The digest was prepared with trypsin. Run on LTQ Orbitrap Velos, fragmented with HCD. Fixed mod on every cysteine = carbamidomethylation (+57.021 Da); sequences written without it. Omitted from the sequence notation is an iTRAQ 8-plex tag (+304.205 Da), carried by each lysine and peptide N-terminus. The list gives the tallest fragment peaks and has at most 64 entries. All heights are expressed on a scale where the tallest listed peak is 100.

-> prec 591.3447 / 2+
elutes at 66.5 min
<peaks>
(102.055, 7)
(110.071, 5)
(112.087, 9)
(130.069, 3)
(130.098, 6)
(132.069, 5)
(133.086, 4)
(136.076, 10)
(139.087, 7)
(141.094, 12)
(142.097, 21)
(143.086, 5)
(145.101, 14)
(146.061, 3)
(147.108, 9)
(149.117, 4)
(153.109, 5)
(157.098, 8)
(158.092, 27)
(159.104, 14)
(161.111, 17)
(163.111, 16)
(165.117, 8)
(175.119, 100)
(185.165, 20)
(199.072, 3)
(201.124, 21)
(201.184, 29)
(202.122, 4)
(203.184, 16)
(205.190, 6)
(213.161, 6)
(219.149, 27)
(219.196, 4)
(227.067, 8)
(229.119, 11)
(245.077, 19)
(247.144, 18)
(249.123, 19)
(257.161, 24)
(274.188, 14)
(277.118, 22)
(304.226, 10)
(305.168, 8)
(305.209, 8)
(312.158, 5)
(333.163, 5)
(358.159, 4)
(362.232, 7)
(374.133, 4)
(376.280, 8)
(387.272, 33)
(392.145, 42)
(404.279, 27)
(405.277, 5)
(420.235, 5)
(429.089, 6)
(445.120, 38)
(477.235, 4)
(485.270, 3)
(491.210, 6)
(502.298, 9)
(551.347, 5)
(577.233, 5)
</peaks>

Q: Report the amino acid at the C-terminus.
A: It is arginine (R).

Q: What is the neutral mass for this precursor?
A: With 1.00728 as the proton mass, (m/z − 1.00728) × 2 = 1180.675 Da.

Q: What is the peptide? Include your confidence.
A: VFEDIVR - 99%

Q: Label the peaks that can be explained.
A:
m/z 102.06: imm(E)
m/z 112.09: imm(R-17)
m/z 158.09: y1-17
m/z 175.12: y1
m/z 257.16: y2-17
m/z 274.19: y2
m/z 305.21: tag ion
m/z 358.16: int EDI
m/z 374.13: int FED-18
m/z 387.27: y3
m/z 392.15: int FED
m/z 404.28: b1
m/z 405.28: b1 isotope
m/z 485.27: y4-17
m/z 502.30: y4
m/z 551.35: b2

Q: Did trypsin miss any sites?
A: It has none.

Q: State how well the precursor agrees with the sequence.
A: Theory gives m/z 591.3452; the error is then -0.9 ppm.

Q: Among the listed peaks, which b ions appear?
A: b1 and b2.

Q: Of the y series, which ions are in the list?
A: y1, y2, y3 and y4.